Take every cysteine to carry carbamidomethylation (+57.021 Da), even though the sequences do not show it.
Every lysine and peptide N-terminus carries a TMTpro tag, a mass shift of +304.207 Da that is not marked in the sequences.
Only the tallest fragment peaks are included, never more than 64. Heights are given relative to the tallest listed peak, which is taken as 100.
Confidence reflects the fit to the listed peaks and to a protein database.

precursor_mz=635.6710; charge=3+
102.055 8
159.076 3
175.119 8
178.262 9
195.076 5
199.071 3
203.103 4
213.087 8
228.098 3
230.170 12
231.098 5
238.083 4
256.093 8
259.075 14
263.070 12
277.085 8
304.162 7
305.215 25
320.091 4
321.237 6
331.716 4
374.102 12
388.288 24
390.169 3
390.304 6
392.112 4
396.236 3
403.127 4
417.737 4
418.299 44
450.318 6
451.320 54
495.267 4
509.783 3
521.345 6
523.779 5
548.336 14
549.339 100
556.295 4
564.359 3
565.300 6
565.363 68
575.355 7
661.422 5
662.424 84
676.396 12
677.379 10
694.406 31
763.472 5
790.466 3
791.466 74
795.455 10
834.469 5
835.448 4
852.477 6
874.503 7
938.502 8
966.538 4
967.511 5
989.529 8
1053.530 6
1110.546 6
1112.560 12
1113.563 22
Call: LMIEM(+15.99)DGTENK
Estimated probability: 99%
Modified residues: oxidation on M5
Error: +1.6 ppm
Bond coverage: 10 of 10
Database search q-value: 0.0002
Stretches of unproven order: none
Fragment annotation: y1+ (451.320) | y2+ (565.363) | y3+ (694.406) | y4+ (795.455) | y5+ (852.477) | y6+ (967.511) | b1+ (418.299) | b2+ (549.339) | b3+ (662.424) | b4+ (791.466) | b5+ (938.502) | b6+ (1053.530) | b7+ (1110.546) | y2-NH3+ (548.336) | y3-H2O+ (676.396) | y3-NH3+ (677.379) | y5-H2O+ (834.469) | y5-NH3+ (835.448) | y5-H2O++ (417.737) | b5-CH4SO+ (874.503) | b6-CH4SO+ (989.529) | a1+ (390.304) | a2+ (521.345) | a4+ (763.472) | internal-GT (159.076) | internal-TE-CO (203.103) | internal-TE-H2O (213.087) | internal-TE (231.098) | internal-EM(+15.99)-H2O (259.075) | internal-M(+15.99)D (263.070) | internal-EM(+15.99) (277.085) | internal-M(+15.99)DG (320.091) | internal-EM(+15.99)D-H2O (374.102) | internal-IEM(+15.99) (390.169) | internal-EM(+15.99)D (392.112) | imm. E (102.055) | intact tag (305.215)

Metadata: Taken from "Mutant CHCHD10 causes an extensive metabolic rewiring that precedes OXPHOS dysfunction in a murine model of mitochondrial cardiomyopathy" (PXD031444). The analysed material came from Mus musculus. Sample details: material: heart. For digestion, trypsin was used. Recorded with HCD fragmentation (instrument: Orbitrap Fusion Lumos).